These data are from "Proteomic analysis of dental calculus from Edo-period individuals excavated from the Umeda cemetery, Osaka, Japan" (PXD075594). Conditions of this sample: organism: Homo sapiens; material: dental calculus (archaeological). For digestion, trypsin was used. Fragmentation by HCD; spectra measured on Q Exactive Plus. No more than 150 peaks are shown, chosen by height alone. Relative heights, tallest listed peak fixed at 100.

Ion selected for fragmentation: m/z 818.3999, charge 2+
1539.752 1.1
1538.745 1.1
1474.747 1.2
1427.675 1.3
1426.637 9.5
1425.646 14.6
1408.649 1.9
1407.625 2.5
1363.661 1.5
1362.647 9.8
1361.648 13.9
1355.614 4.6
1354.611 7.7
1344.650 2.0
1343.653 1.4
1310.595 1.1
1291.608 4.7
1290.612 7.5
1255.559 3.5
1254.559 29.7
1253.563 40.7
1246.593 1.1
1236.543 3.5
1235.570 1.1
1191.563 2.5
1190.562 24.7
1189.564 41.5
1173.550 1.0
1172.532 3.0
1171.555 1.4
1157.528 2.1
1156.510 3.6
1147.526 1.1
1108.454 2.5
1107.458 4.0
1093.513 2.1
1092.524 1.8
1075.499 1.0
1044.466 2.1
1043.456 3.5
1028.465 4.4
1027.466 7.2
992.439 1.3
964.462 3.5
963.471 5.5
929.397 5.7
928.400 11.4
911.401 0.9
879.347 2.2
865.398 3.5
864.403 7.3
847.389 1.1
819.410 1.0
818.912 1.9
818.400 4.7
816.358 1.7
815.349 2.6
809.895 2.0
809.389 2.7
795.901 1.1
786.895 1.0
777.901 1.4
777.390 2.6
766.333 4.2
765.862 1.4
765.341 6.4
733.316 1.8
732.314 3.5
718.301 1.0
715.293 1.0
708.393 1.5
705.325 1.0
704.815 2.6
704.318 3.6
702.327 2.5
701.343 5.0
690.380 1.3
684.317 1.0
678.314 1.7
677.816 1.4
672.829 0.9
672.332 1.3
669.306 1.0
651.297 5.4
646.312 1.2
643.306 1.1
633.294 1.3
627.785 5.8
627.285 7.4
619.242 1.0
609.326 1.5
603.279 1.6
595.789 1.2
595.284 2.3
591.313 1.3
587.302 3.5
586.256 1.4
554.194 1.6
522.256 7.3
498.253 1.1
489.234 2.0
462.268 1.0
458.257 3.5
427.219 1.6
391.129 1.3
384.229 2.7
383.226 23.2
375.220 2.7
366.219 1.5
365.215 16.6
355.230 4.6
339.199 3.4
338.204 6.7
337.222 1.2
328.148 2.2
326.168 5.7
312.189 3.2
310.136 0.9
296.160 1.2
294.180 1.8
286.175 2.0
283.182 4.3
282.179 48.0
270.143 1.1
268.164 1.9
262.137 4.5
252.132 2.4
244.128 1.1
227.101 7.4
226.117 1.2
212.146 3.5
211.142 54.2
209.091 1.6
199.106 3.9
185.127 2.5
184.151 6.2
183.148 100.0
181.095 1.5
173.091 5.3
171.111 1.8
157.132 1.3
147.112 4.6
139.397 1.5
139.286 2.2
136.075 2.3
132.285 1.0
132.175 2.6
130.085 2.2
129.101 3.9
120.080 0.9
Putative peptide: PIATPEVYNEM(ox)LDK
ID confidence: almost certain
Modifications: oxidation on M11 | Precursor error: -0.6 ppm | Stretches of unproven order: P1-I2
Fragment ions: {"129.101": "y1-H2O", "130.085": "y1-NH3", "136.075": "imm(Y)", "147.112": "y1", "157.132": "internal IA-CO", "171.111": "internal TP-CO", "173.091": "internal AT", "181.095": "internal TP-H2O", "183.148": "a2", "184.151": "a2+i", "185.127": "internal IA", "199.106": "internal TP", "209.091": "internal PE-H2O", "211.142": "b2", "212.146": "b2+i", "227.101": "internal PE", "244.128": "y2-H2O", "252.132": "internal ATP-H2O", "262.137": "y2", "268.164": "internal IAT-H2O", "270.143": "internal ATP", "282.179": "b3", "283.182": "b3+i", "286.175": "internal IAT", "310.136": "internal TPE-H2O", "326.168": "internal PEV", "328.148": "internal TPE", "355.230": "a4", "365.215": "b4-H2O", "366.219": "b4-H2O+i", "375.220": "y3", "383.226": "b4", "384.229": "b4+i", "427.219": "internal TPEV", "458.257": "y4-CH4SO", "462.268": "b5-H2O", "489.234": "internal PEVY", "522.256": "y4", "587.302": "y5-CH4SO", "591.313": "b6-H2O", "595.284": "y10-CH4SO(2+)", "595.789": "y10-CH4SO(2+)+i", "609.326": "b6", "627.285": "y10(2+)", "627.785": "y10(2+)+i", "651.297": "y5", "690.380": "b7-H2O", "701.343": "y6-CH4SO", "704.318": "y12-H2O(2+)", "704.815": "y12-H2O(2+)+i", "708.393": "b7", "732.314": "internal PEVYNE", "733.316": "internal PEVYNE+i", "765.341": "y6", "809.389": "prec-H2O(2+)", "809.895": "prec-H2O(2+)+i", "864.403": "y7-CH4SO", "928.400": "y7", "929.397": "y7+i", "963.471": "y8-CH4SO", "1027.466": "y8", "1028.465": "y8+i", "1156.510": "y9", "1189.564": "y10-CH4SO", "1190.562": "y10-CH4SO+i", "1191.563": "y10-CH4SO+2i", "1236.543": "y10-NH3", "1253.563": "y10", "1254.559": "y10+i", "1255.559": "y10+2i", "1290.612": "y11-CH4SO", "1291.608": "y11-CH4SO+i", "1354.611": "y11", "1355.614": "y11+i", "1361.648": "y12-CH4SO", "1362.647": "y12-CH4SO+i", "1363.661": "y12-CH4SO+2i", "1407.625": "y12-H2O", "1425.646": "y12"}